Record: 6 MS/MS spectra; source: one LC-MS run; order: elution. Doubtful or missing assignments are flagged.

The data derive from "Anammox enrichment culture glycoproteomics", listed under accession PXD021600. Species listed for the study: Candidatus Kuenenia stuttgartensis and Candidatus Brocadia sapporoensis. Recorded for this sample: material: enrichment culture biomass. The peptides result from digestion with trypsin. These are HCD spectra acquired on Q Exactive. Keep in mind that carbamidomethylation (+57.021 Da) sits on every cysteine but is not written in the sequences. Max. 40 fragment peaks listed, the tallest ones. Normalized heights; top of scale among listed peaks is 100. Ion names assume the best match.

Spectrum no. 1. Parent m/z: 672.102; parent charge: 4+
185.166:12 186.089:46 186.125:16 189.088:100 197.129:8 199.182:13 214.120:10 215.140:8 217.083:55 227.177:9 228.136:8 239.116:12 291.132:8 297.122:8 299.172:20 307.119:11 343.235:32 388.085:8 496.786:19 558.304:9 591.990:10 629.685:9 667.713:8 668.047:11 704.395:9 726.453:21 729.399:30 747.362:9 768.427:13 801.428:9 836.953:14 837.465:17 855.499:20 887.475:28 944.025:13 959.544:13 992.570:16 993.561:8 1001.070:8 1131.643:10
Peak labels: no ion series assigned
ID: no peptide assigned
Neutral mass: 2684.379 Da

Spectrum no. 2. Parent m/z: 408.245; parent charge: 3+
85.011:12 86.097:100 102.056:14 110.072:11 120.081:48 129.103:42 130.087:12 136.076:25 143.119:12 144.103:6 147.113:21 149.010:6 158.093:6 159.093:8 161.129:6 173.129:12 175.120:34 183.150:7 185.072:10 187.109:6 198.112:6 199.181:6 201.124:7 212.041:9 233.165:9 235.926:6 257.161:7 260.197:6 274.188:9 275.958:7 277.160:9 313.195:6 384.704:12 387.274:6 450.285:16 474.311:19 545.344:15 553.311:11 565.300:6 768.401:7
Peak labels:
175.120	y1
274.188	y2
387.274	y3
474.311	y4
545.344	y5
565.300	b5
158.093	y1-NH3
257.161	y2-NH3
86.097	L/I immonium
136.076	Y immonium
ID: KYVSSLASIVR (0.98)
Bond coverage: 6 of 10; Neutral mass: 1221.713 Da; Stretches of unproven order: K1-S5

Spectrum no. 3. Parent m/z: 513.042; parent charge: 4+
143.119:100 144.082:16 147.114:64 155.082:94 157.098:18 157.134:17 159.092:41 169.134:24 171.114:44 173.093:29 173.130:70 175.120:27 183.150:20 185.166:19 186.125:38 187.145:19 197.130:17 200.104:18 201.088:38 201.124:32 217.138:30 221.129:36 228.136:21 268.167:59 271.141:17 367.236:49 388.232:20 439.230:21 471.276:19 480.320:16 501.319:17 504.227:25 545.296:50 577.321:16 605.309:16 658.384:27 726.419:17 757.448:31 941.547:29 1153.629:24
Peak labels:
147.114	y1
187.145	y3++
941.547	y8
471.276	y8++
1153.629	y10
577.321	y10++
726.419	y13++
171.114	b2
143.119	a2
228.136	int AGV
ID: AVAEAGVIGKPDPERGEIIK (0.90)
Bond coverage: 6 of 19; Neutral mass: 2048.139 Da; Stretches of unproven order: A1-V2, A3-V7, I8-K10, P11-D12, P13-E17

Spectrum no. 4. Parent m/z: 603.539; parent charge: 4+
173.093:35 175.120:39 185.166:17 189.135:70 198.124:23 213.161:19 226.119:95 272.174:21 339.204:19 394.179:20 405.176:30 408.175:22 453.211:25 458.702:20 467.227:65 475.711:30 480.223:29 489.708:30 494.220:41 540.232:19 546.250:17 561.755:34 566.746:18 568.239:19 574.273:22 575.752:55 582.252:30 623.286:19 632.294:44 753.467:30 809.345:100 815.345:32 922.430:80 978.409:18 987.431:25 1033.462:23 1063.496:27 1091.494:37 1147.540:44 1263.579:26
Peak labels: no ion series assigned
ID: no reliable match
Neutral mass: 2410.127 Da

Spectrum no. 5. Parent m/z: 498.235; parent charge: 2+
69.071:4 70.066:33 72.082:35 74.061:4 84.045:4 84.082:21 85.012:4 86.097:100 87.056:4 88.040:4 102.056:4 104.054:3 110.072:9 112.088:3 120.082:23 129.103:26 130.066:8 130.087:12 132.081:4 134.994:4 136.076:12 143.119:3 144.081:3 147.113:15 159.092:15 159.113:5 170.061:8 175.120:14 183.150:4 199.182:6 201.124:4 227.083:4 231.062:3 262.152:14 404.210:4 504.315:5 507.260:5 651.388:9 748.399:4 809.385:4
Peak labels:
175.120	y1
262.152	y2
809.385	y7
86.097	L/I immonium
88.040	D immonium
112.088	R-NH3 immonium
120.082	F immonium
159.092	W immonium
ID: WGFDLDSR (0.40)
Neutral mass: 994.455 Da

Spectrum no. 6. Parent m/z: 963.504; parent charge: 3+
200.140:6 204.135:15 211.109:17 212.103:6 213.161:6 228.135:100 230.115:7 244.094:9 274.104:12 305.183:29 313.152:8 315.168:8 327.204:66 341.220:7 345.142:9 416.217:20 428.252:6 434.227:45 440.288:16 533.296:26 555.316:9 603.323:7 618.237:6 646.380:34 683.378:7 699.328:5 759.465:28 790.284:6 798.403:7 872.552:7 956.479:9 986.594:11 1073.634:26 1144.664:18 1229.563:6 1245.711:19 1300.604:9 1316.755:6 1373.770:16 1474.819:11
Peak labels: no ion series assigned
ID: not identified
Neutral mass: 2887.490 Da
Seems to contain ions of: VQVIDQDSATGDALTGATASNIILVETGK, charge 3, m/z 963.18; its peaks: y2 204.135, b2 228.135, y3 305.183, b3 327.204, y4 434.227, b4 440.288, y5 533.296, b5 555.316, y6 646.380, y7 759.465, b7 798.403, y9 986.594, y11 1144.664, b12 1229.563, y12 1245.711, b13 1300.604, y14 1373.770, y15 1474.819